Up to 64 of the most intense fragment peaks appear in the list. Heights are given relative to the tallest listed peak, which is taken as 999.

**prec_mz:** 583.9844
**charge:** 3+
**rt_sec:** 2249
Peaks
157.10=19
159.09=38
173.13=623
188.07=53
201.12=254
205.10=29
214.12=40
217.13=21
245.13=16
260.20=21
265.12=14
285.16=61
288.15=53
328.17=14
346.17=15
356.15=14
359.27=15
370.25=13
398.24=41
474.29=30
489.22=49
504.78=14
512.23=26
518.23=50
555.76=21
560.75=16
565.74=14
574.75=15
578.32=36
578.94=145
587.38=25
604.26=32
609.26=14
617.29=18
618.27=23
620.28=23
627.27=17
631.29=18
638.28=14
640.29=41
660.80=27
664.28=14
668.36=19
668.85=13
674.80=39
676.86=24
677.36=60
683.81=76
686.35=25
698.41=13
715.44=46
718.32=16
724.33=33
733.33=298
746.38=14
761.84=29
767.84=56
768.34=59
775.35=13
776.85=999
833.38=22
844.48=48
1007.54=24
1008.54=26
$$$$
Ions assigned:
m/z 214.12: b2
m/z 260.20: y2
m/z 285.16: b3
m/z 359.27: y3
m/z 370.25: a4
m/z 398.24: b4
m/z 474.29: y4
m/z 578.32: p-NH3^3
m/z 587.38: y5
m/z 676.86: y11^2
m/z 698.41: y6-NH3
m/z 715.44: y6
m/z 844.48: y7
m/z 1007.54: y8
m/z 1008.54: y8 isotope
Putative peptide: VNAIPFTYEQLDVLK
How sure: fairly high
Modifications: none | Mass error: -2.0 ppm | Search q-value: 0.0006 | Source protein: Mesothelin (MSLN, Q13421) | Measured neutral mass: 1748.931 Da | Residues whose order the peaks leave open: V1-N2, P5-T7, L14-K15

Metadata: The specimen is from Homo sapiens. Recorded for this sample: material: ascites fluid; extract: anti-mesothelin immunoaffinity purified shed mesothelin, trypsin digest; fraction: fraction 3. Proteolysis: trypsin. Acquisition instrument: Orbitrap Fusion.